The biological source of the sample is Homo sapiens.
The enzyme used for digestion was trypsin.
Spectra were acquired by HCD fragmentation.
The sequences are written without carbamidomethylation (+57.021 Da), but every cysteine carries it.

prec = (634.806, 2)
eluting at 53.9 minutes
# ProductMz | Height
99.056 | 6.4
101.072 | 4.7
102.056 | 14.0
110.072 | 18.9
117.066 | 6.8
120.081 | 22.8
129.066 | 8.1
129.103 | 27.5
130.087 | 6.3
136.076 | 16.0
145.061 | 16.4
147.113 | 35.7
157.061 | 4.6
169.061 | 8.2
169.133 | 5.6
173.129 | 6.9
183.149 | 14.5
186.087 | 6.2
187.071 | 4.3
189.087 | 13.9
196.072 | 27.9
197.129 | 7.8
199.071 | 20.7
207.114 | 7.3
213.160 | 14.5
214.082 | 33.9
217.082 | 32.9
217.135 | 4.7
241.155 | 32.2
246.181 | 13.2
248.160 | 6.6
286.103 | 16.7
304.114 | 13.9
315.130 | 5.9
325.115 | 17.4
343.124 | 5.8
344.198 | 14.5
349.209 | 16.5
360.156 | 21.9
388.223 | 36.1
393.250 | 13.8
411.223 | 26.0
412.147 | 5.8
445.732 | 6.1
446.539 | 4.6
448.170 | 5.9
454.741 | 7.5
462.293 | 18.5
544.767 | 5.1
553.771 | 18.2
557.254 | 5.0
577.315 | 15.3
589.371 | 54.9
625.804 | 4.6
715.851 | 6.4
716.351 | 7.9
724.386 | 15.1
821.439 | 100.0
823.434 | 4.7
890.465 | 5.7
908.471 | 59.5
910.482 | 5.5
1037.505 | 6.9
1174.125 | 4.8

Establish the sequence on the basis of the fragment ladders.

With m/z 634.806 and charge 2+, the precursor has a neutral mass of 1267.597 Da.

Start at 19.018 (water plus a proton) and follow the y series from the C-terminus:
y1 147.113: +128.095 = K
y2 248.160: +101.047 = T
y3 349.209: +101.049 = T
y4 462.293: +113.084 = L/I
y5 577.315: +115.022 = D
y6 724.386: +147.071 = F
y7 821.439: +97.053 = P
y8 908.471: +87.032 = S
y9 1037.505: +129.034 = E
Remainder from the last y ion to MH+: 231.10 = a gap, not read here

b series, N-terminal end first, starting from the mass of a proton (1.007):
b2 145.061: +144.054 = a gap, perhaps G + S
b(n) 448.170: +303.109 = a gap, not read here

Given the precursor mass, the b ion at 145.061 and the y ion at 1037.505 break bonds that are 87.05 apart: S

So far the sequence reads [gap 144.054]SESPFDLTTK, with masses in place of the unread parts. Each L may be isoleucine.

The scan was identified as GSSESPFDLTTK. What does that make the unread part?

144.054 = GS (calculated 144.053)
Its calculated mass is 1267.593 Da, and the precursor gives 1267.597.

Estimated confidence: 99%
Annotation:
147.11  y1
248.16  y2
349.21  y3
462.29  y4
577.32  y5
724.39  y6
821.44  y7
411.22  y7²⁺
908.47  y8
454.74  y8²⁺
1037.51  y9
145.06  b2
448.17  b5
129.10  y1-H2O
130.09  y1-NH3
890.47  y8-H2O
445.73  y8-H2O²⁺
553.77  y10-H2O²⁺
214.08  b3-H2O
343.12  b4-H2O
117.07  a2
625.80  parent-H2O²⁺
189.09  int(SE-CO)
199.07  int(SE-H2O)
217.08  int(SE)
286.10  int(SSE-H2O)
304.11  int(SSE)
360.16  int(PFD)
102.06  immonium E
120.08  immonium F